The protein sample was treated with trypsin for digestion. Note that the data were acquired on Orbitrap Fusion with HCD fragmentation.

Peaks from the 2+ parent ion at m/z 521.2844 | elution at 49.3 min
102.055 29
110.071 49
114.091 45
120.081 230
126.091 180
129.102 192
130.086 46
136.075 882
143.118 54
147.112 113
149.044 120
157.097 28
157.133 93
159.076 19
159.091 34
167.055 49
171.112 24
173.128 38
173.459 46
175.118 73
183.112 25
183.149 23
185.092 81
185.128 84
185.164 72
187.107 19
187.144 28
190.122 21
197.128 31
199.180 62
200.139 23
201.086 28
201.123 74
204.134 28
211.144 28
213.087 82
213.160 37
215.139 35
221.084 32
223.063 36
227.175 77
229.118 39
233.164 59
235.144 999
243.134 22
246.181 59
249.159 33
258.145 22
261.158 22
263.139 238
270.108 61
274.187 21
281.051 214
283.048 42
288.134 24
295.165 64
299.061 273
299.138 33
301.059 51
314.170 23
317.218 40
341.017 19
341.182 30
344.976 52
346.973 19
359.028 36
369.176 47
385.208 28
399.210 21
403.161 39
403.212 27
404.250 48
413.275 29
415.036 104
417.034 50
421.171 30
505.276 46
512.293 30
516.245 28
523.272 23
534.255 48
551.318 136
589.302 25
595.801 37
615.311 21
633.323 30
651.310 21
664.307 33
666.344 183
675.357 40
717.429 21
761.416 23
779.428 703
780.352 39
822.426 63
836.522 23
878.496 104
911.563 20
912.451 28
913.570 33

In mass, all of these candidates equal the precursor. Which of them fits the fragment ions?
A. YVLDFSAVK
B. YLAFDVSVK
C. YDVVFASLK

Answer: A

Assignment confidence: 99%
Ions assigned: [(120.081, "immonium F"), (129.102, "y1-H2O"), (130.086, "y1-NH3"), (136.075, "immonium Y"), (143.118, "AV-CO internal"), (147.112, "y1"), (159.076, "SA internal"), (171.112, "AV internal"), (185.164, "VL-CO internal"), (201.123, "LD-CO internal"), (213.160, "VL internal"), (229.118, "LD internal"), (235.144, "a2"), (246.181, "y2"), (258.145, "SAV internal"), (263.139, "b2"), (317.218, "y3"), (404.250, "y4"), (421.171, "DFSA internal"), (551.318, "y5"), (666.344, "y6"), (761.416, "y7-H2O"), (779.428, "y7"), (878.496, "y8")]